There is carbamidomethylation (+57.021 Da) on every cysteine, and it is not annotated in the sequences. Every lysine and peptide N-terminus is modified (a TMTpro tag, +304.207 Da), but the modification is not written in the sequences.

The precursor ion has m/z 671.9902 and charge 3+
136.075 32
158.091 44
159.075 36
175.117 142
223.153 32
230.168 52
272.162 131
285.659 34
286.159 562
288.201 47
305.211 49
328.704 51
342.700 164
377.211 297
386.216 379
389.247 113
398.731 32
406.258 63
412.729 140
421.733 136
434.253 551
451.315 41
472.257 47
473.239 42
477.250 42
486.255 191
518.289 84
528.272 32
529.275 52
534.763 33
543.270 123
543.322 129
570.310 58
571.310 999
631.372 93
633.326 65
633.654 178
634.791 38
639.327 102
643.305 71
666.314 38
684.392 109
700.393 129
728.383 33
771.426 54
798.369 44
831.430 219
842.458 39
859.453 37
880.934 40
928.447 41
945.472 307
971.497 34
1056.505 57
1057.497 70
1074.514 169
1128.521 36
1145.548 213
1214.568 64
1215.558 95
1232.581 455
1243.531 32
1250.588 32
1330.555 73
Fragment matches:
  175.117 y1 +R
  288.201 y2 +L
  389.247 y3 +T
  518.289 y4 +E
  631.372 y5 +L
  798.369 y6 +S(+79.97)
  1243.531 y10
  1330.555 y11 +S
  434.253 b1 +E
  571.310 b2 +H
  286.159 b2++
  684.392 b3 +I
  342.700 b3++
  771.426 b4 +S
  386.216 b4++
  842.458 b5 +A
  421.733 b5++
  971.497 b6 +E
  486.255 b6++
  543.270 b7++ +N
  158.091 y1-NH3
  700.393 y6-H3PO4
  831.430 y7-H3PO4
  945.472 y8-H3PO4
  473.239 y8-H3PO4++
  1074.514 y9-H3PO4
  1145.548 y10-H3PO4
  1232.581 y11-H3PO4
  377.211 b4-H2O++
  412.729 b5-H2O++
  477.250 b6-H2O++
  534.763 b7-NH3++
  643.305 b9-H3PO4++
  406.258 a1
  543.322 a2
  639.327 p-H3PO4+++
  666.314 p-NH3+++
  159.075 int. SA
  305.211 intact tag
Best candidate: EHISAENMS(+79.97)LETLR
Reliability: 0.99
Alternatives: none
Modified residues: phosphorylation on S9
Elemental formula: C75[13C]7H138N21[15N]2O31PS
Calculated monoisotopic mass: 2012.9563 Da
Error: -3.7 ppm
Share of listed intensity explained: 83%
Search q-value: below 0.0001
Protein: DNA repair protein XRCC4 (XRCC4, Q13426)
Position in protein: 312-325
Taxon: Homo sapiens
Order not fixed by the main ion series: none

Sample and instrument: The study's record names Homo sapiens and Bos taurus. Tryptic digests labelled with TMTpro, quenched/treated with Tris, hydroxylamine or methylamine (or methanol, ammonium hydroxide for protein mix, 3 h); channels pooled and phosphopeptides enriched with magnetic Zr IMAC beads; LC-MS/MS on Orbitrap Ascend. Conditions of this sample: strain: Expi293; material: cell line tryptic peptides; treatment: pooled quench conditions; extract: phosphopeptide enriched (Zr IMAC); pooled channels: Tris, hydroxylamine, methylamine quench. The peptides result from digestion with trypsin. Measured on Orbitrap Ascend (HCD).